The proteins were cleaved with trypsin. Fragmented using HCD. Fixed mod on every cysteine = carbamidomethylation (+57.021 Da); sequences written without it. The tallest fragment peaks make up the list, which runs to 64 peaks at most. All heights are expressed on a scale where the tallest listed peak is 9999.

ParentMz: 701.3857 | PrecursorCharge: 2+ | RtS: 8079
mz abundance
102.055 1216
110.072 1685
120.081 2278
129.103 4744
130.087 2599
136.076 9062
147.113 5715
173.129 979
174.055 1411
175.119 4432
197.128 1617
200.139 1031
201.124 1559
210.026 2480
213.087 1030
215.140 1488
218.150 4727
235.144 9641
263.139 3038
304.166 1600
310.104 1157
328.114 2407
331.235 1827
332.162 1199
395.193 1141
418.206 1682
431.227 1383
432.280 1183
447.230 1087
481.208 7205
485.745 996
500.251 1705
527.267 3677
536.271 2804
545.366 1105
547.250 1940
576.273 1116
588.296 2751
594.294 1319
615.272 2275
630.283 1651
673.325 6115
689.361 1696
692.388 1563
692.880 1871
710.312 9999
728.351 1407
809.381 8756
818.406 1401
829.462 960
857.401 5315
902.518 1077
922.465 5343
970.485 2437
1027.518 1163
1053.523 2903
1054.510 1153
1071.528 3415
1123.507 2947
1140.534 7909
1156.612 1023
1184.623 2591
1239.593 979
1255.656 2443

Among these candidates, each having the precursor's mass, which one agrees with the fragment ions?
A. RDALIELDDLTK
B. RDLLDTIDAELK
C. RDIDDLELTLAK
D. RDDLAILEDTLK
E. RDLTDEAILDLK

The answer is RDIDDLELTLAK, option C. Looking at matched b and y ions, we get 2 for A, 2 for B, 16 for C, 4 for D and 2 for E.

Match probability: 99%
Labelled peaks: 102.055: E immonium, 129.103: y_1-H2O, 130.087: y_1-NH3, 147.113: y_1, 200.139: y_2-H2O, 201.124: y_2-NH3, 218.150: y_2, 331.235: y_3, 432.280: y_4, 485.745: b_8²⁺, 500.251: b_4, 527.267: b_9-H2O²⁺, 536.271: b_9²⁺, 545.366: y_5, 615.272: b_5, 692.388: precursor-H2O²⁺, 692.880: precursor-NH3²⁺, 728.351: b_6, 857.401: b_7, 902.518: y_8, 970.485: b_8, 1053.523: b_9-H2O, 1054.510: b_9-NH3, 1071.528: b_9, 1184.623: b_10, 1255.656: b_11